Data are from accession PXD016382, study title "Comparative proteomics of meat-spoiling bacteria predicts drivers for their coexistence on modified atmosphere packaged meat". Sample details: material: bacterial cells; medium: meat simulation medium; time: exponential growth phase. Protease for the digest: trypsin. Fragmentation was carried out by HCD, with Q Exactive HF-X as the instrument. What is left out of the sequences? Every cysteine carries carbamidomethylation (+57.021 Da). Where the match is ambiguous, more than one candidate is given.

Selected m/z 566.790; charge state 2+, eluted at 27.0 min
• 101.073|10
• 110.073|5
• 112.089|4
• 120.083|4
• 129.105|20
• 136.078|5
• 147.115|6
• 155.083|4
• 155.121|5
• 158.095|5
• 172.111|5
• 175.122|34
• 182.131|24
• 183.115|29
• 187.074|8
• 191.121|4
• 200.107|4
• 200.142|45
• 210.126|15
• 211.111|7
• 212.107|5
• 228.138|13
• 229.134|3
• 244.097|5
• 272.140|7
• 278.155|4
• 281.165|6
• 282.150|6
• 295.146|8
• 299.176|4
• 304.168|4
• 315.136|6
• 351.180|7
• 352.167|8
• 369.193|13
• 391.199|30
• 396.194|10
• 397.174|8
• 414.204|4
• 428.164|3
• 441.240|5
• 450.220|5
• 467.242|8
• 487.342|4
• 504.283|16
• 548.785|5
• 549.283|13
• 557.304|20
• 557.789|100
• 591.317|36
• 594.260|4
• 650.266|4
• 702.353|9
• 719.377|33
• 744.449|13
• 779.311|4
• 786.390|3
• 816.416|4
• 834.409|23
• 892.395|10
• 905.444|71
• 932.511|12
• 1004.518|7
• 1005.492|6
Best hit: QVADQSISER (0.99)
Matched intensity: 64%
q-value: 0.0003
Species: Brochothrix thermosphacta
Precursor neutral mass: 1131.565 Da
Order not shown by the fragments: none
Peak labels: precursor-H2O(2+) (557.789), y(8) (905.444), a(2) (200.142), y(5) (591.317), y(1) (175.122), y(6) (719.377), y(3) (391.199), y(7) (834.409), y(4) (504.283), b(2)-H2O (210.126), b(2) (228.138), a(1) (101.073), b(4)-H2O (396.194), y(6)-NH3 (702.353), internal AD (187.074), b(4)-NH3 (397.174), y(9) (1004.518), b(2)-NH3 (211.111), b(3)-H2O (281.165), b(3)-NH3 (282.150), internal ADQ (315.136), y(1)-NH3 (158.095), internal DQ (244.097), b(3) (299.176), b(4) (414.204), y(2) (304.168), imm R-NH3 (112.089)